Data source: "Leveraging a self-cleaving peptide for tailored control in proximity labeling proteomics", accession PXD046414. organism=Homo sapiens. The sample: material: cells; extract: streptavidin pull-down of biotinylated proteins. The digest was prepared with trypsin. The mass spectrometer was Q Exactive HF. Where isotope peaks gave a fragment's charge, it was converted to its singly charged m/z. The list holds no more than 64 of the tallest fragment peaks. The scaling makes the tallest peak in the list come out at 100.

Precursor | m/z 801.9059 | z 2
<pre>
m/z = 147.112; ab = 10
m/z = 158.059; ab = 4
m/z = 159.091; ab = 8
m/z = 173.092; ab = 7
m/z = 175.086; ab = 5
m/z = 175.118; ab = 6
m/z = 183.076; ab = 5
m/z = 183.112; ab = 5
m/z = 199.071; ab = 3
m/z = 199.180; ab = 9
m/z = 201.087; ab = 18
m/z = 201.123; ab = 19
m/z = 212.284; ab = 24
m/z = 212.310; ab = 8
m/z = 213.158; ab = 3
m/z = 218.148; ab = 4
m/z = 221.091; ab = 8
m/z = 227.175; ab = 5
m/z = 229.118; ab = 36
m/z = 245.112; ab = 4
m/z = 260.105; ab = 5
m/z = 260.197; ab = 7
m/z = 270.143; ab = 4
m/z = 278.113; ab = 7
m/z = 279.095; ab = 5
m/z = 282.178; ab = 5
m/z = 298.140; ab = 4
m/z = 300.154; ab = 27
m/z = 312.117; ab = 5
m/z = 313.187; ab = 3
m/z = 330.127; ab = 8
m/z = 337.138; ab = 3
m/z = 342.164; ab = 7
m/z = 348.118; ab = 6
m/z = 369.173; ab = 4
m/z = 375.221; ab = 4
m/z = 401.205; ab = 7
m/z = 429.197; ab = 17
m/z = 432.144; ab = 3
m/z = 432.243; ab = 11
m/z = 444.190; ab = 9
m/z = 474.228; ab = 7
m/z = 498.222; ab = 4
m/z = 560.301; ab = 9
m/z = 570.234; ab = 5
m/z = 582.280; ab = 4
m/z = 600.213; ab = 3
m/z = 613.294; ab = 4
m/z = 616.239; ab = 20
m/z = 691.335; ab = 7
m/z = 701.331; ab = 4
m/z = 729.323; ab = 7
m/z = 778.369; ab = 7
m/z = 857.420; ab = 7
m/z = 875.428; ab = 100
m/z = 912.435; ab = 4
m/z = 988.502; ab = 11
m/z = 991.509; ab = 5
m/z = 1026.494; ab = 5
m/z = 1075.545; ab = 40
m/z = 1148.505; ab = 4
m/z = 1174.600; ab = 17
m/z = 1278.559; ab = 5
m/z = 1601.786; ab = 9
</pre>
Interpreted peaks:
ion	m/z
y1 +K	147.112
y2 +L	260.197
y3 +D	375.221
y4 +G	432.243
y5 +Q	560.301
y6 +M	691.335
y7 +S	778.369
y8 +P	875.428
y9 +L	988.502
y10 +S	1075.545
y11 +V	1174.600
b2 +VE	229.118
b3 +A	300.154
b4 +E	429.197
y8-H2O	857.420
a2	201.123
a4	401.205
int(EA-CO)	173.092
int(EA-H2O)	183.076
int(EA)	201.087
int(MQ)	260.105
int(EAE-H2O)	312.117
int(EAE)	330.127
int(PSMQ)	444.190
int(PSMQGD)	616.239
Peptide call: VEAEVSLPSMQGDLK
ID confidence: very high
Alternative assignments: -
PTMs: none
Matched intensity: 66%
Bonds covered: 13 of 14
From protein: Protein AHNAK2 (AHNAK2, Q8IVF2)
Precursor neutral mass: 1601.797 Da